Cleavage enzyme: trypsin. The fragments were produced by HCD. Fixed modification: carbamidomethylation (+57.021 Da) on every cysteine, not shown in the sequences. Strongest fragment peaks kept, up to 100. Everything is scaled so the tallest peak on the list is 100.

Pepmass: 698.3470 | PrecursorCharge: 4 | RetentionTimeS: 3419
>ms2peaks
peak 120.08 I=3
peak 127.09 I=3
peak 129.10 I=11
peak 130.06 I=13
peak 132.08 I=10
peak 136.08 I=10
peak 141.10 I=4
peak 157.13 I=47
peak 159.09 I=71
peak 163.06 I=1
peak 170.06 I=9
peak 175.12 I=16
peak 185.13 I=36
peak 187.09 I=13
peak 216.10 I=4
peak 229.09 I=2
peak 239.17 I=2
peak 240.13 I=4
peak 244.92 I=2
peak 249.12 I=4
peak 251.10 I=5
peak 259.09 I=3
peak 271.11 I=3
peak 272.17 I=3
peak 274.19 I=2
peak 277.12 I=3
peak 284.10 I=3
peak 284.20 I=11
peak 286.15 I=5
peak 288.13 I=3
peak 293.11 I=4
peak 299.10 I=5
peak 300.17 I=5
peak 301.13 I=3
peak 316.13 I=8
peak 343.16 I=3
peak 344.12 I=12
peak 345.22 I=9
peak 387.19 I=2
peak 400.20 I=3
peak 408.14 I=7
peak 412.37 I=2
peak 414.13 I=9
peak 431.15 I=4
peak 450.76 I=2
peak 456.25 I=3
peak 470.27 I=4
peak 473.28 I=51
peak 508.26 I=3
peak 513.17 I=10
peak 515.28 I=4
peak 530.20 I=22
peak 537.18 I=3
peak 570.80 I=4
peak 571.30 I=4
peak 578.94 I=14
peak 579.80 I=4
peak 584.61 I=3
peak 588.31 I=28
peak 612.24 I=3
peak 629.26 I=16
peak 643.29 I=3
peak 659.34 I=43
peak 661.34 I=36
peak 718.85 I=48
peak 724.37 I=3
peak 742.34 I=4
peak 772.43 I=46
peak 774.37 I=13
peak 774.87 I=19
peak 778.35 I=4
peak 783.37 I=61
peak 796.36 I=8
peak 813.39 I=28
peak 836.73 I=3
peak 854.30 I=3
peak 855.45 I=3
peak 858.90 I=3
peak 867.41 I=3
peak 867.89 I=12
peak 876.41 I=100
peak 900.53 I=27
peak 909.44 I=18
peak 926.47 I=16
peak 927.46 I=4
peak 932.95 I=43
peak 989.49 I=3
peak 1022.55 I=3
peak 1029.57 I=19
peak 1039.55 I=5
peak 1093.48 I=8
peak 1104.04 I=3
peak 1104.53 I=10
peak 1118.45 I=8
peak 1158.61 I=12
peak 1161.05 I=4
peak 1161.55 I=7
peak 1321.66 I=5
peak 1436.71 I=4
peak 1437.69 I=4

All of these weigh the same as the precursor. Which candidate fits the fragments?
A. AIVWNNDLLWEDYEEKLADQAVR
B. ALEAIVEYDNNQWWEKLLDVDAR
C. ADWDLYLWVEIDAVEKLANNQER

The answer is A, AIVWNNDLLWEDYEEKLADQAVR. Count the b and y ions that match: 31 for A, 2 for B and 1 for C.

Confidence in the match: confident
Explained peaks:
immonium Y: 136.08
a2: 157.13
immonium W: 159.09
y1: 175.12
b2: 185.13
internal NN: 229.09
internal EE: 259.09
internal LW-28: 272.17
y2: 274.19
b3: 284.20
internal VW: 286.15
internal WE-28: 288.13
internal YE: 293.11
internal LW: 300.17
internal WN: 301.13
internal WE: 316.13
internal NDL: 343.16
internal NND: 344.12
y3: 345.22
internal EEK: 387.19
internal VWN: 400.20
internal EDY: 408.14
internal WED: 431.15
y8(2+): 450.76
y4-17: 456.25
b4: 470.27
y4: 473.28
y9(2+): 515.28
internal WNND: 530.20
internal EDYE: 537.18
y10-18(2+): 570.80
y10-17(2+): 571.30
y10(2+): 579.80
y14(3+): 584.61
y5: 588.31
y6: 659.34
y11(2+): 661.34
y12(2+): 718.85
y7: 772.43
y19(3+): 774.37
y13-17(2+): 774.87
y13(2+): 783.37
b7-17: 796.36
b7: 813.39
y14-18(2+): 867.41
y14-17(2+): 867.89
y14(2+): 876.41
y8: 900.53
b8-17: 909.44
b8: 926.47
y15(2+): 932.95
y16(2+): 989.49
y9: 1029.57
b9: 1039.55
y18(2+): 1104.04
y10: 1158.61
y19(2+): 1161.05
y19(2+) iso1: 1161.55
y11: 1321.66
y12: 1436.71